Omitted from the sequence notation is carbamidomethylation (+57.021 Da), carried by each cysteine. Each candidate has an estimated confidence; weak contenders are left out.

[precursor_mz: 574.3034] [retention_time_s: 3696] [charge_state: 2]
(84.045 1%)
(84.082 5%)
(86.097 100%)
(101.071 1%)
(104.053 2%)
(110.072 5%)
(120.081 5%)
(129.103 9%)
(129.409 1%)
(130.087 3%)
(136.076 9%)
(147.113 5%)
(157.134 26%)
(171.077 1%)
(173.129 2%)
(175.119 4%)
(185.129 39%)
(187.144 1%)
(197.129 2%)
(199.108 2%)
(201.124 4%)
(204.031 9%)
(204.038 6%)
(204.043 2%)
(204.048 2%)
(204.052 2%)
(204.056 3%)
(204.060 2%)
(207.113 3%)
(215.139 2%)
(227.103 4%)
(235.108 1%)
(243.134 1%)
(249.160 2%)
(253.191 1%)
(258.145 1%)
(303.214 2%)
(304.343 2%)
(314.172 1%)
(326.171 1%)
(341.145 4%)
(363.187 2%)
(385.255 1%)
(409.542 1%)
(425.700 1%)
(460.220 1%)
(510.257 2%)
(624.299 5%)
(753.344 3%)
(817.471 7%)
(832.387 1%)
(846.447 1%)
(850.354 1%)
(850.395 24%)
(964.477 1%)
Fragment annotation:
- 147.113: y1
- 363.187: y3
- 510.257: y4
- 624.299: y5
- 753.344: y6
- 850.395: y7
- 425.700: y7 2+
- 185.129: b2
- 129.103: y1-H2O
- 130.087: y1-NH3
- 258.145: y2-H2O
- 832.387: y7-H2O
- 157.134: a2
- 199.108: internal-PE-CO
- 207.113: internal-FS-CO
- 227.103: internal-PE
- 235.108: internal-FS
- 341.145: internal-PEN
- 84.045: imm(E-H2O)
- 84.082: imm(K-NH3)
- 86.097: imm(L/I)
- 120.081: imm(F)
Candidate: LALPENFSEK
Confidence: 99%
Modifications: none | Formula: C52H82N12O17 | Error: +0.1 ppm | Order taken from the database: L1-A2, S8-E9

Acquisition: Digestion was done with trypsin. MS instrument: Q Exactive.